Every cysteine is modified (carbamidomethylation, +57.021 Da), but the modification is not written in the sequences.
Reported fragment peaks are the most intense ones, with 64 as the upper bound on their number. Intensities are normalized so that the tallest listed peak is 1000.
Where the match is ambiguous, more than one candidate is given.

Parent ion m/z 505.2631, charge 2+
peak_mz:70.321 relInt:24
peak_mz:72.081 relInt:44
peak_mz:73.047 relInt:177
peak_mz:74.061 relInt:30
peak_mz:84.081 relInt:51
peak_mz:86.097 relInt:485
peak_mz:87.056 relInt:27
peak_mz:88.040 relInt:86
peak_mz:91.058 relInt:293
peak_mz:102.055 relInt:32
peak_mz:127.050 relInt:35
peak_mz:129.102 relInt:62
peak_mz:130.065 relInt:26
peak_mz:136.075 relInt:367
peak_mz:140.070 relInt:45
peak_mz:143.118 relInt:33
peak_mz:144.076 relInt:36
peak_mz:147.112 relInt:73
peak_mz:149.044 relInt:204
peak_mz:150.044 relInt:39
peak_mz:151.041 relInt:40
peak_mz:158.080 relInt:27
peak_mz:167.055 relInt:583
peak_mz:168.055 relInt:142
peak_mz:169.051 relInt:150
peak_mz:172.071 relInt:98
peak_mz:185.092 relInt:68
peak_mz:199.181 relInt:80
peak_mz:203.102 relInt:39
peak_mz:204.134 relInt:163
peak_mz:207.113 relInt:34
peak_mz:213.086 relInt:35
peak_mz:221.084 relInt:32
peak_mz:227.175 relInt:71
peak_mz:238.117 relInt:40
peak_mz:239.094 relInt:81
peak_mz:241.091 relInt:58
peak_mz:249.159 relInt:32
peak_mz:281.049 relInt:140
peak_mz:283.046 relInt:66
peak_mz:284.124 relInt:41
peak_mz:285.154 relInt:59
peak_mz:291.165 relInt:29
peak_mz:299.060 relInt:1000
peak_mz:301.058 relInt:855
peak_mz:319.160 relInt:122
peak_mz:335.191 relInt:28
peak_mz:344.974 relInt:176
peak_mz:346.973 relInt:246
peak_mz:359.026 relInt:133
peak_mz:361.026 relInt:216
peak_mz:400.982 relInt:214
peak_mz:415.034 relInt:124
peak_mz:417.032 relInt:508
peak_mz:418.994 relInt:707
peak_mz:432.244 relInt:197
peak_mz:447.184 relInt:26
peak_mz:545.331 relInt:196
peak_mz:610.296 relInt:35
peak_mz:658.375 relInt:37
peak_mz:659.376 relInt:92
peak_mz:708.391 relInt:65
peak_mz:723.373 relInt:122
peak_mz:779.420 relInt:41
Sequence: ETAYILDGK
Assignment confidence: 99%
Could also be: none in contention
Formula: C45H72N10O16
Calculated monoisotopic mass: 1008.5128 Da
Mass error: -1.1 ppm
Intensity explained: 22%
Bonds covered: 7 of 8
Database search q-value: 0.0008
Order not fixed by the main ion series: E1-T2
Identified fragments:
- Imm-L/I, 86.097
- Imm-Y, 136.075
- y4+, 432.244
- y5+, 545.331
- y2+, 204.134
- y3+, 319.160
- Imm-D, 88.040
- y1+, 147.112
- y6+, 708.391
- y1-H2O+, 129.102
- Imm-K-NH3, 84.081
- y7+, 779.420
- b3-H2O+, 284.124
- a2+, 203.102
- b2-H2O+, 213.086
- a1+, 102.055
- Imm-T, 74.061
- b4-H2O+, 447.184

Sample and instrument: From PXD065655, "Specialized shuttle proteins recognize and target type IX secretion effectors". Origin (species): Flavobacterium johnsoniae. Protease: trypsin. MS instrument: Q Exactive Plus. The peak lists were processed by MaxQuant, which moves fragments of known charge to their 1+ m/z.